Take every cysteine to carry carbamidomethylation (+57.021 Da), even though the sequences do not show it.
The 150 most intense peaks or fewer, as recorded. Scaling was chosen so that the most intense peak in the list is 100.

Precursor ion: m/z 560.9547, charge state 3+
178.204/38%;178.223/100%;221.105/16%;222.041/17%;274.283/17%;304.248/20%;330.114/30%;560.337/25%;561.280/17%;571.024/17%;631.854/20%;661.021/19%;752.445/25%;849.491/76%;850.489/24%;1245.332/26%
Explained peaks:
330.114	b3-H2O
631.854	y11++
752.445	y7
849.491	y8
850.489	y8 iso1
Likeliest peptide: ESMAGNK[GG]PANAVLHK, low
Neutral mass: 1679.842 Da

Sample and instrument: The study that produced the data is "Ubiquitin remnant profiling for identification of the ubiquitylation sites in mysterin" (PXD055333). Source organism: Homo sapiens. The sample: strain: HEK293T; material: cells; genotype: mysterin RING finger mutant (H4014N) overexpression; extract: K-ε-GG ubiquitin remnant peptide enrichment. Digestion: trypsin. Spectra were recorded on Orbitrap Fusion Lumos using HCD fragmentation.